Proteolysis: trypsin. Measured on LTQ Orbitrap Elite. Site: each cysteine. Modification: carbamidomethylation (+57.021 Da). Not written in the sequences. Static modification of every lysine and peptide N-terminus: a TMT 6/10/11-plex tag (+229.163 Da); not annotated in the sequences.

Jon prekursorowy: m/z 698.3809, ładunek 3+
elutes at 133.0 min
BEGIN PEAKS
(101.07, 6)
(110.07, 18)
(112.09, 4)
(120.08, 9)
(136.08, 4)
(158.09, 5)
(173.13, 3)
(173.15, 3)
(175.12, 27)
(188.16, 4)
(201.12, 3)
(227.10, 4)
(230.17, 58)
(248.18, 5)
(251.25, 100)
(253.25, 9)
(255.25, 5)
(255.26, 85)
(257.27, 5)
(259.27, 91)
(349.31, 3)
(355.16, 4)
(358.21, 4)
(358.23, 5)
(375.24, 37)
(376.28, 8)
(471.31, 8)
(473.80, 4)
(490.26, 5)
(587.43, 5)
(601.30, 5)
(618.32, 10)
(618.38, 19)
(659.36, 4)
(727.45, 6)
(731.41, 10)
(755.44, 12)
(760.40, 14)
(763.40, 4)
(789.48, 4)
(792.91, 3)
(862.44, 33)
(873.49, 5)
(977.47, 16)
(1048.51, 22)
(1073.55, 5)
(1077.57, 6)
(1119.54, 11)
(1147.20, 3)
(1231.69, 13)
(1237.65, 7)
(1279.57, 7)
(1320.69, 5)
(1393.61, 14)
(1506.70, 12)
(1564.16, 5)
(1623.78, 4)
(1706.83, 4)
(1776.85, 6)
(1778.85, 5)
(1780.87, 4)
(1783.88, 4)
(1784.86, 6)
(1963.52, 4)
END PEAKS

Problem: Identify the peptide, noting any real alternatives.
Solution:
1. KLNCAADMLQDSLR | very high

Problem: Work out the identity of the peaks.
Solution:
- 175.12: y1+
- 375.24: y3+
- 490.26: y4+
- 618.32: y5+
- 731.41: y6+
- 862.44: y7+
- 977.47: y8+
- 1048.51: y9+
- 1119.54: y10+
- 1279.57: y11+
- 1393.61: y12+
- 1506.70: y13+
- 587.43: b1+
- 1231.69: b7+
- 158.09: y1-NH3+
- 358.21: y3-NH3+
- 601.30: y5-NH3+
- 101.07: imm Q
- 112.09: imm R-NH3
- 230.17: tag ion

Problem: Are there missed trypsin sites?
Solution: 1 missed, following K1.

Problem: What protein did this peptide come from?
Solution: EF-hand domain-containing protein (MGAL_10B044847, A0A8B6BEK1), residues 738 to 751.

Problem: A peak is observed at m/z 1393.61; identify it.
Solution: m/z 1393.61 represents y12+, namely the last 12 residues (NCAADMLQDSLR), charge 1+.

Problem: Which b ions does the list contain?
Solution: b1 and b7.